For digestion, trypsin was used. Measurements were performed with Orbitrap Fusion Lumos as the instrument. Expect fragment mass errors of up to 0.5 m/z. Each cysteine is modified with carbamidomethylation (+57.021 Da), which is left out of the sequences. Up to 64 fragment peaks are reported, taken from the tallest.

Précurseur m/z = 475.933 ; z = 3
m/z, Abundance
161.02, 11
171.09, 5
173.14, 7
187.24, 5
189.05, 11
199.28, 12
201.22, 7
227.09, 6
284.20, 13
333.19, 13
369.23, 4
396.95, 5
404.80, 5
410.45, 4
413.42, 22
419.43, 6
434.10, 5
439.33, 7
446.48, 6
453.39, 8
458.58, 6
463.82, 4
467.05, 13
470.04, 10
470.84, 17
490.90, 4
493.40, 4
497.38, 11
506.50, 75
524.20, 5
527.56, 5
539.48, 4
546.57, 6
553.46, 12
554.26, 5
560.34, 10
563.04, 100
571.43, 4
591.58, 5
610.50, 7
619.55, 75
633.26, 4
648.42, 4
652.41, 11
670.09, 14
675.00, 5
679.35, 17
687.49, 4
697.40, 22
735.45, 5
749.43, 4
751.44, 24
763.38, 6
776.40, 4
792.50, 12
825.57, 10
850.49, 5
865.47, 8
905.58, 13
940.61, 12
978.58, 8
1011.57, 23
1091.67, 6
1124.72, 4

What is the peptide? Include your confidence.
STLLADKHNIWK [very high]

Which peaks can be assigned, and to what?
333.19 (y2); 560.34 (y4); 697.40 (y5); 825.57 (y6); 413.42 (y6^2); 940.61 (y7); 470.84 (y7^2); 1011.57 (y8); 506.50 (y8^2); 1124.72 (y9); 563.04 (y9^2); 619.55 (y10^2); 670.09 (y11^2); 189.05 (b2); 490.90 (b9^2); 679.35 (y5-H2O); 497.38 (y8-H2O^2); 171.09 (b2-H2O); 284.20 (b3-H2O); 161.02 (a2); 470.04 (p-H2O^3)

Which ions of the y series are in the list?
y2, y4, y5, y6, y7, y8, y9, y10 and y11.

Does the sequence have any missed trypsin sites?
Missed cleavages: 1; C-terminal to K7.

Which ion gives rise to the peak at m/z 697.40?
The peak at m/z 697.40 belongs to y5, i.e. the last 5 residues (HNIWK), charge 1+.

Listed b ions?
b2 and b9.